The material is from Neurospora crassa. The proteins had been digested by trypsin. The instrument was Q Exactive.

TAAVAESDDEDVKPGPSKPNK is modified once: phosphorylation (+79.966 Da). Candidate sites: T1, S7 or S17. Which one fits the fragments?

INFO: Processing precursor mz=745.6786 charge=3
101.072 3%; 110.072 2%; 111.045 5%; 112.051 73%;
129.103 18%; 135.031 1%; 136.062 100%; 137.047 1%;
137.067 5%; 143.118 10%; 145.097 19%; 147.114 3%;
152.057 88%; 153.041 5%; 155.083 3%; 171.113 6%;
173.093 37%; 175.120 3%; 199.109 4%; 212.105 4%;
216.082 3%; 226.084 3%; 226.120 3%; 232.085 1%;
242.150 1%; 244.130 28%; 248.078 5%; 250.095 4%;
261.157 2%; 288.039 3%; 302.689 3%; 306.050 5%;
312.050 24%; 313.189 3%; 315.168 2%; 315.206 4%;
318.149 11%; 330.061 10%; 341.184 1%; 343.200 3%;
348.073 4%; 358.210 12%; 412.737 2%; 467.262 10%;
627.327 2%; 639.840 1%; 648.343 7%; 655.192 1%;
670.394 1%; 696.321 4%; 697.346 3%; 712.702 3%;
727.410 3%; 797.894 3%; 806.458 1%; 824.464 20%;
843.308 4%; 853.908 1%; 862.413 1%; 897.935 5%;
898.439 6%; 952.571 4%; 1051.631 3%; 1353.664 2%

The modification lies on S7, hence TAAVAES[Phospho]DDEDVKPGPSKPNK. b2 at 173.093 and b4 at 343.200 can be explained by S7 but not by T1. S7 accounts for y7 at 727.410, y8 at 824.464 and y9 at 952.571, which S17 cannot do.

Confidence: 99%
Ions assigned:
m/z 147.11: y1
m/z 261.16: y2
m/z 358.21: y3
m/z 670.39: y6
m/z 727.41: y7
m/z 824.46: y8
m/z 412.74: y8^2+
m/z 952.57: y9
m/z 1051.63: y10
m/z 173.09: b2
m/z 244.13: b3
m/z 343.20: b4
m/z 129.10: y1-H2O
m/z 341.18: y3-NH3
m/z 806.46: y8-H2O
m/z 639.84: y12-NH3^2+
m/z 697.35: y13-NH3^2+
m/z 797.89: y15-H3PO4^2+
m/z 862.41: y16-H3PO4^2+
m/z 897.94: y17-H3PO4^2+
m/z 155.08: b2-H2O
m/z 226.12: b3-H2O
m/z 145.10: a2
m/z 315.21: a4
m/z 242.15: int AAV
m/z 313.19: int PSK
m/z 467.26: int PGPSK
m/z 898.44: y17-H3PO4^2+ isotope